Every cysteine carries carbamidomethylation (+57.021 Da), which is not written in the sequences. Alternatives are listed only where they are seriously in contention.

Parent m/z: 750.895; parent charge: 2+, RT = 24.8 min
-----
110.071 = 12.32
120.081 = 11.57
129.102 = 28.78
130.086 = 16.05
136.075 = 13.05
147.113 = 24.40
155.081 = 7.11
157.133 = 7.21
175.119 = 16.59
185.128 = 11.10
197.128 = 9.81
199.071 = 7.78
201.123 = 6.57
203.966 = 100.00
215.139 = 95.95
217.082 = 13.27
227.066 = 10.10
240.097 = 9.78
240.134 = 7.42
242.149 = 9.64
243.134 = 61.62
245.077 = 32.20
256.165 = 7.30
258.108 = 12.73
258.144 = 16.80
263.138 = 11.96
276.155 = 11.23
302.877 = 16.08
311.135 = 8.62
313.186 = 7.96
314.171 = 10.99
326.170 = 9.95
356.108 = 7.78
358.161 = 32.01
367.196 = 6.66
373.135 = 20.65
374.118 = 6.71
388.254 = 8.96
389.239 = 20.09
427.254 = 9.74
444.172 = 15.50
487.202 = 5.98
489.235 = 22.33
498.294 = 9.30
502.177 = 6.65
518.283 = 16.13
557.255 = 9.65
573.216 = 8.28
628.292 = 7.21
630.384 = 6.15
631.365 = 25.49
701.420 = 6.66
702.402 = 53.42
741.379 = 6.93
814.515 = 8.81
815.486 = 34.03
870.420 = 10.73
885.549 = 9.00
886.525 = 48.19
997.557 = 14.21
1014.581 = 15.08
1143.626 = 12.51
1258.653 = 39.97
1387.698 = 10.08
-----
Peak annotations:
- 147.113: y1
- 276.155: y2
- 389.239: y3
- 518.283: y4
- 631.365: y5
- 702.402: y6
- 815.486: y7
- 886.525: y8
- 1014.581: y9
- 1143.626: y10
- 1258.653: y11
- 1387.698: y12
- 243.134: b2
- 358.161: b3
- 487.202: b4
- 870.420: b8
- 129.102: y1-18
- 130.086: y1-17
- 258.144: y2-18
- 997.557: y9-17
- 215.139: a2
- 157.133: internal AL-28
- 185.128: internal AL
- 217.082: internal ED-28
- 227.066: internal ED-18
- 240.097: internal EQ-18
- 245.077: internal ED
- 256.165: internal ALA
- 258.108: internal EQ
- 313.186: internal QAL
- 314.171: internal ALQ[+0.9840]
- 356.108: internal EDE-18
- 373.135: internal DEQ
- 374.118: internal EDE
- 427.254: internal LALQ[+0.9840]
- 444.172: internal DEQA
- 502.177: internal EDEQ
Shortlist: {"IEDEQALALQ[+0.9840]LQ[+0.9840]K": "99%"}
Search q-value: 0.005 | Protein: Myosin-6 (Myh6, Q02566) | Taxon: Mus musculus | Measured neutral mass: 1499.775 Da | Stretches of unproven order: none

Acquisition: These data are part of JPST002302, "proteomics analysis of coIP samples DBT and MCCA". The sample material stems from Mus musculus. Sample conditions: treatment: IgG control pull-down. The protease used was trypsin. How were the spectra acquired? On Q Exactive, using HCD.